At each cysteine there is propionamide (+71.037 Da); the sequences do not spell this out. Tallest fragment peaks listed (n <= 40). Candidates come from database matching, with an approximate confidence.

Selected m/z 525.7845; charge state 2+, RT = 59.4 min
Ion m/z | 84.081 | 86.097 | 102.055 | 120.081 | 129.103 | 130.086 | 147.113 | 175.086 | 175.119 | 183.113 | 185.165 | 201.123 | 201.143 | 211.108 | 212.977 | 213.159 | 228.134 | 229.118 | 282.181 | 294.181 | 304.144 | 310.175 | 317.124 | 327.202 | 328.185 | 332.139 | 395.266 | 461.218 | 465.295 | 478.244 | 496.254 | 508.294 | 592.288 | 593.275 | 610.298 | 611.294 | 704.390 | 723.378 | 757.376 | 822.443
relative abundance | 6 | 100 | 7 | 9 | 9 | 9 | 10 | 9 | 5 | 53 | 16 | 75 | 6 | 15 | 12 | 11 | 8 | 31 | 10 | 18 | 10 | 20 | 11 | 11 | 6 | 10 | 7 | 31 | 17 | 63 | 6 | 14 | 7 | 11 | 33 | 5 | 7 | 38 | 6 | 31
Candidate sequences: {"EVVLNW[+15.9949]FK": 0.90}
Modified residues: oxidation on W6
Explained intensity: 74%
Bond coverage: 6 of 7
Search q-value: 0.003
Precursor neutral mass: 1049.554 Da
Residues whose order the peaks leave open: E1-V2
Peaks accounted for: 147.113 = y1, 294.181 = y2, 496.254 = y3, 610.298 = y4, 723.378 = y5, 822.443 = y6, 229.118 = b2, 328.185 = b3, 757.376 = b6, 129.103 = y1-H2O, 130.086 = y1-NH3, 478.244 = y3-H2O, 592.288 = y4-H2O, 593.275 = y4-NH3, 211.108 = b2-H2O, 310.175 = b3-H2O, 102.055 = a1, 201.123 = a2, 185.165 = int VL-CO, 213.159 = int VL, 228.134 = int LN, 317.124 = int NW[+15.9949], 327.202 = int VLN, 84.081 = imm. K-NH3, 86.097 = imm. L/I, 120.081 = imm. F

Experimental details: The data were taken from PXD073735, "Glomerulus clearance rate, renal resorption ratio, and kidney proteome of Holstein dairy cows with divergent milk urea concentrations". The biological material was derived from Bos taurus. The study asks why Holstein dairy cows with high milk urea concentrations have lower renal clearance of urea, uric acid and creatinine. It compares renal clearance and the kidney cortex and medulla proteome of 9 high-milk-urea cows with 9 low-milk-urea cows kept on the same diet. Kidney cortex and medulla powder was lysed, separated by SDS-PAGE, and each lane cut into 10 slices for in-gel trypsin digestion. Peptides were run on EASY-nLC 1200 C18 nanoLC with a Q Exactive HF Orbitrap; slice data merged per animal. Recorded for this sample: strain: German Holstein; material: kidney cortex and medulla; medium: total mixed ration, 15% crude protein. Proteolysis was carried out with trypsin. Instrument for these spectra: Q Exactive HF.